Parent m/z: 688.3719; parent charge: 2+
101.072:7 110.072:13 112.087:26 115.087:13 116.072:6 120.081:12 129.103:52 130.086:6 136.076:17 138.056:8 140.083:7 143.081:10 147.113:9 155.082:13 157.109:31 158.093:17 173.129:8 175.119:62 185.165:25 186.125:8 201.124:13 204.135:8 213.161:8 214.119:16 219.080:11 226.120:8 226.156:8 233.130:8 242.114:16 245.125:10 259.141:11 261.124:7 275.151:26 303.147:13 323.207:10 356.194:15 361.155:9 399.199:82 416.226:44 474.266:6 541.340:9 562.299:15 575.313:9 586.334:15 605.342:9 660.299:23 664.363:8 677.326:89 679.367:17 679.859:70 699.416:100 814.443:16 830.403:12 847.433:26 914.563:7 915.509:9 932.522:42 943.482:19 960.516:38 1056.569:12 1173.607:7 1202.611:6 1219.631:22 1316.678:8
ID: RYLEDLGIPGSR, 99%
Calculated monoisotopic mass: 1374.7256 Da
Mass error: +2.7 ppm
Intensity explained: 67%
Protein: Peptidoglycan-associated lipoprotein (pal, A0A0K2GHI1)
Organism: Nitrospira moscoviensis
Order taken from the database: P9-S11
Matched peaks:
101.072 7 ?
110.072 13 ?
112.087 26 imm(R-NH3)
115.087 13 ?
116.072 6 ?
120.081 12 ?
129.103 52 ?
130.086 6 ?
136.076 17 imm(Y)
138.056 8 ?
140.083 7 ?
143.081 10 ?
147.113 9 ?
155.082 13 PG internal
157.109 31 y1-H2O
158.093 17 y1-NH3
173.129 8 ?
175.119 62 y1
185.165 25 ?
186.125 8 ?
201.124 13 ?
204.135 8 ?
213.161 8 ?
214.119 16 ?
219.080 11 ?
226.120 8 ?
226.156 8 ?
233.130 8 ?
242.114 16 PGS internal
245.125 10 y2-NH3
259.141 11 ?
261.124 7 ?
275.151 26 ?
303.147 13 b2-NH3
323.207 10 ?
356.194 15 ?
361.155 9 ?
399.199 82 y4-NH3
416.226 44 y4
474.266 6 ?
541.340 9 ?
562.299 15 b4
575.313 9 ?
586.334 15 y6
605.342 9 ?
660.299 23 b5-NH3
664.363 8 ?
677.326 89 b5
679.367 17 precursor-H2O++
679.859 70 precursor-NH3++
699.416 100 y7
814.443 16 y8
830.403 12 b7-NH3
847.433 26 b7
914.563 7 ?
915.509 9 ?
932.522 42 a8
943.482 19 y9
960.516 38 b8
1056.569 12 y10
1173.607 7 ?
1202.611 6 y11-NH3
1219.631 22 y11
1316.678 8 ?
Likely interfering peptide: AAAM[Oxidation]VLIITGNVGK, 2+, precursor 687.40. Ions: b2 143.081, y1 147.113, y2 204.135, b3 214.119, b4 361.155, y5 474.266, y6 575.313, y9 914.563

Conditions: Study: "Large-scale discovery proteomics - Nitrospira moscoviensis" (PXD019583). The biological material was derived from Nitrospira moscoviensis. Protease used: trypsin. MS used: Q Exactive.